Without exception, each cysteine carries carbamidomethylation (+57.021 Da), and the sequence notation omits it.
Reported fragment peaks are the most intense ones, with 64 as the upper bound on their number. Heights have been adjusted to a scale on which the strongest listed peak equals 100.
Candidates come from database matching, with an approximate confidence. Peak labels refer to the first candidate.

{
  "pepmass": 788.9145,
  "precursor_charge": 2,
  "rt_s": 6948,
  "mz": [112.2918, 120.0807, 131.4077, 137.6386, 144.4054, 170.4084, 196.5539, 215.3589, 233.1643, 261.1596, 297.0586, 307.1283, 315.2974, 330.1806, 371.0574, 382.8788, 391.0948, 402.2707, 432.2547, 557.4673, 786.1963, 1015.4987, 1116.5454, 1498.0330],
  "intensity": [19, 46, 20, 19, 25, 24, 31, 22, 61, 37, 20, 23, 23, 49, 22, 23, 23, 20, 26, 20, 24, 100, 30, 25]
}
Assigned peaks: 432.2547 = y(4), 1015.4987 = y(9), 1116.5454 = y(10) +T, 261.1596 = b(2) +FI, 330.1806 = b(3)-H2O, 233.1643 = a(2), 120.0807 = immonium F
Possible sequences:
1. FISITPEELDSVAR, 0.90
Mods: none
Theoretical neutral mass: 1575.8144 Da
Error: +0.0 ppm
Explained intensity: 48%
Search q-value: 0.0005
Protein: DDRGK domain-containing protein 1 (DDRGK1, A0A671U8C8)
Measured neutral mass: 1575.814 Da
Residues whose order the peaks leave open: F1-I2, S3-I4, P6-D10, S11-R14

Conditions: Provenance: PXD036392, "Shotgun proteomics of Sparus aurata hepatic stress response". The origin of the sample is Sparus aurata. Recorded for this sample: material: liver; trial: net handling; time: 45 days. Enzyme: trypsin. Instrument: Q Exactive.